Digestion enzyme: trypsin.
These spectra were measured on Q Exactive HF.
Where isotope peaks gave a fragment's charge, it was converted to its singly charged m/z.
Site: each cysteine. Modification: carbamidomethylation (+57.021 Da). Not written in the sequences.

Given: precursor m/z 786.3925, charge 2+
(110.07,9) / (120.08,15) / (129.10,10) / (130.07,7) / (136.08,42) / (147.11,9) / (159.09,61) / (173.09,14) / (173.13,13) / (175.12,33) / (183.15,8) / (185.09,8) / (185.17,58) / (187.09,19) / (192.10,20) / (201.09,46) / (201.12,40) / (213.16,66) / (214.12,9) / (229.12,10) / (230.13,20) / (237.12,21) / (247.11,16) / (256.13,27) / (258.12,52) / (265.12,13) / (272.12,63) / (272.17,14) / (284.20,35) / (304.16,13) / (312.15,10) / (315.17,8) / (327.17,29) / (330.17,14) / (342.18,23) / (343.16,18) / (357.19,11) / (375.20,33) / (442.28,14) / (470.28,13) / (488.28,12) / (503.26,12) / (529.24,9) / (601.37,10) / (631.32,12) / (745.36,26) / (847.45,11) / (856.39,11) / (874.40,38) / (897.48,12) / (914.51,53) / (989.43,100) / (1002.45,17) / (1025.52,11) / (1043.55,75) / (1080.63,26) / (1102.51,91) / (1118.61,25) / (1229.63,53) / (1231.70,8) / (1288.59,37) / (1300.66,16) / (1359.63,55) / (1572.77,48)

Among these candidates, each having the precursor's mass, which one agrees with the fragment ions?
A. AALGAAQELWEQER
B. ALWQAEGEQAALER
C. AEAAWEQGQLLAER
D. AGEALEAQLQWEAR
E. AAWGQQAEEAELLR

Option C. For the b and y ions, the match counts are 2 for A, 3 for B, 13 for C, 2 for D and 2 for E.

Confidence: almost certain
Marked peaks:
159.09 → imm W
173.09 → a2
175.12 → y1
201.09 → b2
272.12 → b3
304.16 → y2
315.17 → a4
343.16 → b4
357.19 → y3-18
375.20 → y3
470.28 → y4-18
488.28 → y4
529.24 → b5
601.37 → y5
897.48 → y8-17
914.51 → y8
1043.55 → y9
1229.63 → y10
1300.66 → y11